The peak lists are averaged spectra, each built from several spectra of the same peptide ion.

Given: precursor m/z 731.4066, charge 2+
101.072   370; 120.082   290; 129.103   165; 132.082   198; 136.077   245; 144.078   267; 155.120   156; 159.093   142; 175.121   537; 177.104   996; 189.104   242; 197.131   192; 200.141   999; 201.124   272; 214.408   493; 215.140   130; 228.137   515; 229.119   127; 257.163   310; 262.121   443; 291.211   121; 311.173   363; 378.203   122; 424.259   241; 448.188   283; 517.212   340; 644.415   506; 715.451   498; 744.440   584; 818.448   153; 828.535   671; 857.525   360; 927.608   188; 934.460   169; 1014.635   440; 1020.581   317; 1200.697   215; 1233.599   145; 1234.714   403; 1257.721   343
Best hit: [Carbamidomethyl]-FGGESVLAGSIIVR (prob. 80%) or FGGE[Carbamidomethyl]SVLAGSIIVR (prob. 20%)
From protein: Large ribosomal subunit protein bL27 (rpmA, P0A7L8); Location: 26-39
Peaks accounted for (first sequence):
175.121	y1
644.415	y6
715.451	y7
828.535	y8
927.608	y9
1014.635	y10
1200.697	y12
1257.721	y13
262.121	b2
448.188	b4
257.163	y2-NH3
517.212	b5-H2O
177.104	a1
201.124	int. SI
120.082	imm. F

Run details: Taxonomy: Escherichia coli. Ion dissociation was performed by HCD.